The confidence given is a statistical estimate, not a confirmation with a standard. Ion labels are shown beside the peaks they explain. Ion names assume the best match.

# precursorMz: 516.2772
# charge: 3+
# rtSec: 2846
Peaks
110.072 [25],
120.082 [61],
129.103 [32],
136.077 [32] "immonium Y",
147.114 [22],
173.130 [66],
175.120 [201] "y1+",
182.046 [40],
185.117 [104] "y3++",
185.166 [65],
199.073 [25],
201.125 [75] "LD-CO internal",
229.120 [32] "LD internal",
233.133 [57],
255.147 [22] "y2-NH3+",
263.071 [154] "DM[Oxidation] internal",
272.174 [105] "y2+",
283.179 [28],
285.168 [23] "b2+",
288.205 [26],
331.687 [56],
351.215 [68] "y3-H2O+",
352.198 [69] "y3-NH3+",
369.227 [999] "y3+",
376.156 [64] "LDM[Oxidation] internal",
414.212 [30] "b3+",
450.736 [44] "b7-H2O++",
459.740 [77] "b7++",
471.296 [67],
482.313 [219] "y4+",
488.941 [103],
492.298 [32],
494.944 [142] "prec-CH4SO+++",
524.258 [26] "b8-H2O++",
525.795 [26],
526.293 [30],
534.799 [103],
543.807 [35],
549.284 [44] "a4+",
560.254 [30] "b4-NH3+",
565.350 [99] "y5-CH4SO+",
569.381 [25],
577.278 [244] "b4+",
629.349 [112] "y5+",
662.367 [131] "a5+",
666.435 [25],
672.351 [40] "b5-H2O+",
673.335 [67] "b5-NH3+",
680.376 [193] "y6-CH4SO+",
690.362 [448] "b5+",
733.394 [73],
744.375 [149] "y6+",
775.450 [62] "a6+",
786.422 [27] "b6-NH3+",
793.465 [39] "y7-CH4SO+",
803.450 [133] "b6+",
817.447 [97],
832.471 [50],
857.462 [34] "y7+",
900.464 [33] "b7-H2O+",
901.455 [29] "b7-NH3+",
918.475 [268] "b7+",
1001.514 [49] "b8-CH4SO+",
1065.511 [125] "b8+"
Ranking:
#1 QREYLLDM[Oxidation]IPPR (confidence 0.99)
Calculated monoisotopic mass: 1545.7973 Da | Matched intensity: 81% | Order taken from the database: Q1-R2

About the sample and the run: Organism(s): Homo sapiens. For digestion, trypsin was used. Dissociation method: HCD.